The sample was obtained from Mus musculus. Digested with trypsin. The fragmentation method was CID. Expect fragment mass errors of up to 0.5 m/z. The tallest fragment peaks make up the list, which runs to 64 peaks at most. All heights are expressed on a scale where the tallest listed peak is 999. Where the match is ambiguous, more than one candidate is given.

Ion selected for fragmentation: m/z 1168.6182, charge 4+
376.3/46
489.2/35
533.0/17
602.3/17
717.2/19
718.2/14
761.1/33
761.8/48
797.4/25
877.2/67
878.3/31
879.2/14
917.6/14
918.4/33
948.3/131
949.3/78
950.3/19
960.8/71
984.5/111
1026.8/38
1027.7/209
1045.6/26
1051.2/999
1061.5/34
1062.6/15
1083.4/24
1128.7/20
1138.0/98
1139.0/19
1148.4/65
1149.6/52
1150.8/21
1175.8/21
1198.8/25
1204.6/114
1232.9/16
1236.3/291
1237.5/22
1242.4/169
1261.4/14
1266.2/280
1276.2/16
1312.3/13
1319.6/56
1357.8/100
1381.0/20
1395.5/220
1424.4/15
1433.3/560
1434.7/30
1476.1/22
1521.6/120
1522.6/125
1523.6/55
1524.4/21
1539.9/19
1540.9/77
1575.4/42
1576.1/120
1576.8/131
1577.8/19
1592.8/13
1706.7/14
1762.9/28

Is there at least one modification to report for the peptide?
Yes, it carries a TMT 6/10/11-plex tag on the N-terminus, a TMT 6/10/11-plex tag on K5, a TMT 6/10/11-plex tag on K9, carbamidomethylation on C30 and a TMT 6/10/11-plex tag on K34.

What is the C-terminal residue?
It is lysine (K).

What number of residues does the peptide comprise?
Number of residues: 34.

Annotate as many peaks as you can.
376.3: y1+ +K[+229.1629]
877.2: y5+
948.3: y6+ +A
1061.5: y7+ +I
1148.4: y8+ +S
1521.6: y11+ +PYI
761.1: y11++
533.0: b3+ +[+229.1629]-TSD
984.5: b21+++
1576.1: b23++ +EA
1051.2: b23+++
878.3: y5+ 13C
949.3: y6+ 13C
1062.6: y7+ 13C
1522.6: y11+ 13C

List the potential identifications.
{"[+229.1629]-TSDSK[+229.1629]EEIK[+229.1629]EPESFNAAAQEAEAPYISIAC[+57.0215]DLIK[+229.1629]": 0.99}

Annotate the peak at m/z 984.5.
m/z 984.5 = b21+++; the first 21 residues (TSDSKEEIKEPESFNAAAQEA), charge 3+.

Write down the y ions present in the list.
y1, y5, y6, y7, y8 and y11.

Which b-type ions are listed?
b3, b21 and b23.

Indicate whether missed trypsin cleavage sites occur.
2 skipped, after K5 and K9.